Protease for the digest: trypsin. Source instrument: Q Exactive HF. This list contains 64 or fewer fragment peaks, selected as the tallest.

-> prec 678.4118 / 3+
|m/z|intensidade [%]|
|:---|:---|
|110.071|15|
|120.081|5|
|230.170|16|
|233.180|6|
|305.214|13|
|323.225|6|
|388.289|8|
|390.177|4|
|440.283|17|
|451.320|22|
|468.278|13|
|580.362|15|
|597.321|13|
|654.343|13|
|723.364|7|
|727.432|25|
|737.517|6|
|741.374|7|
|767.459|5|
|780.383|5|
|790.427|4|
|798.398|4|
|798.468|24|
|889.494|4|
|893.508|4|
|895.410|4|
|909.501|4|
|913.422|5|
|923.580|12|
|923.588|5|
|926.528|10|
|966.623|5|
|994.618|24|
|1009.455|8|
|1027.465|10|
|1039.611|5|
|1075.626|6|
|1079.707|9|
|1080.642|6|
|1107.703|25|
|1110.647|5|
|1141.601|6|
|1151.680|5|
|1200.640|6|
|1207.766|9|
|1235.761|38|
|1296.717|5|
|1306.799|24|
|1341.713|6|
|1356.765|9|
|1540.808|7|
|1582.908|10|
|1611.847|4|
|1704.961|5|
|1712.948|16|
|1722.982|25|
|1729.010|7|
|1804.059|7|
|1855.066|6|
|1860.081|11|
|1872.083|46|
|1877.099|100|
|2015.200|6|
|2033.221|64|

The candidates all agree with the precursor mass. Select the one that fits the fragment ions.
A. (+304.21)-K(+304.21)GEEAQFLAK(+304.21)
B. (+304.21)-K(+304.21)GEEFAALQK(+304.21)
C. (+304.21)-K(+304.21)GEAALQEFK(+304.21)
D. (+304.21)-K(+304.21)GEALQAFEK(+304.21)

The answer is (+304.21)-K(+304.21)GEALQAFEK(+304.21), option D.

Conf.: confident
Assigned peaks: 2033.22 is parent | 1235.76 is b(6) | 727.43 is y(3) | 1107.70 is b(5) | 994.62 is b(4) | 1306.80 is b(7) | 798.47 is y(4) | 451.32 is y(1) | 580.36 is y(2) | 305.21 is whole tag | 923.58 is b(3) | 1582.91 is b(9) | 926.53 is y(5) | 1079.71 is a(5) | 1207.77 is a(6) | 737.52 is b(1) | 1296.72 is y(9) | 966.62 is a(4) | 1110.65 is y(7) | 1039.61 is y(6) | 120.08 is imm(F) | 909.50 is y(5)-NH3